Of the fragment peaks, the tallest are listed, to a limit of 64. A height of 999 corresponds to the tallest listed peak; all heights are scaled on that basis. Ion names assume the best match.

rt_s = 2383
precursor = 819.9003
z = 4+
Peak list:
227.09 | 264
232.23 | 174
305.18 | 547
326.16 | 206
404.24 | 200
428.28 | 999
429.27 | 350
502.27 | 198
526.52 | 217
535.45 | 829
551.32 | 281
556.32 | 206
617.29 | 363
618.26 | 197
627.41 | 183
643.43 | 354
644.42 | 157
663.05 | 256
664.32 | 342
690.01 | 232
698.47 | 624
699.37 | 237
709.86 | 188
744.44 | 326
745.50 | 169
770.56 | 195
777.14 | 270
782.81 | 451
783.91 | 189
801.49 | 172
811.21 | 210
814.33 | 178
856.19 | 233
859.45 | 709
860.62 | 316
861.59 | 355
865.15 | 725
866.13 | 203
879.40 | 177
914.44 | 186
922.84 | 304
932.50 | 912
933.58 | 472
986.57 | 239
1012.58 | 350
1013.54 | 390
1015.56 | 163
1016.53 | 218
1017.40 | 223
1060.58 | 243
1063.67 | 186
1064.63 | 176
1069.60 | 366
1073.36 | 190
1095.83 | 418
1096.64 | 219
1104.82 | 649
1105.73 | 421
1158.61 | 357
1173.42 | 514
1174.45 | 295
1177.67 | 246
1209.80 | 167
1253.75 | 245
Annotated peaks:
| m/z | ion |
|---|---|
| 232.23 | y2 +GR |
| 428.28 | y4 +PV |
| 556.32 | y5 +Q |
| 643.43 | y6 +S |
| 744.44 | y7 +T |
| 859.45 | y8 +D |
| 1069.60 | y10 +PL |
| 535.45 | y10^2 |
| 1253.75 | y12 +PS |
| 627.41 | y12^2 |
| 865.15 | y16^2 |
| 922.84 | y17^2 +D |
| 986.57 | y18^2 +Q |
| 1173.42 | y21^2 +PEF |
| 782.81 | y21^3 |
| 698.47 | b7 |
| 861.59 | b8 +Y |
| 932.50 | b9 +A |
| 1158.61 | b11 +PE |
| 1012.58 | b18^2 |
| 1104.82 | b20^2 +PS |
| 1209.80 | b22^2 +PL |
| 856.19 | y16-H2O^2 |
| 914.44 | b9-H2O |
| 644.42 | y6+i |
| 699.37 | b7+i |
| 745.50 | y7+i |
| 860.62 | y8+i |
| 933.58 | b9+i |
Interpretation: DANKPATYAPEFQDPSKYPSPLDTSQPVGR
Confidence: 0.99
PTMs: none; Chemical formula: C145H218N38O49; Mass error: -0.4 ppm; Backbone bonds with an ion: 15 of 29; From protein: Endoglucanase F (celCCF, P37698); Position in protein: 133-162; Organism: Ruminiclostridium cellulolyticum; Neutral mass: 3275.572 Da; Specificity: one end was not made by the enzyme; Residues whose order the peaks leave open: D1-T7, P10-E11, P15-Y18, P19-S20, P21-L22, P27-V28, G29-R30

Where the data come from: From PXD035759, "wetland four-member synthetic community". A four-species synthetic wetland community (cellulolytic fermenter, sulfate reducer, hydrogenotrophic and acetoclastic methanogens) was grown on cellulose for 7 days, with or without daily sulfate addition, to study cross-feeding and the response to sulfate intrusion. Recorded for this sample: organism: Ruminiclostridium cellulolyticum + Desulfovibrio vulgaris + Methanospirillum hungatei + Methanosaeta concilii; strain: H10 + Hildenborough + JF-1 + GP6; material: cells (quad-culture cell pellet); medium: modified VM medium with 10 g/L cellulose. Proteolytic enzyme: trypsin. Instrument: LTQ Orbitrap Elite (fragmentation by HCD). Low-resolution MS/MS; allow 0.5 m/z on fragment masses.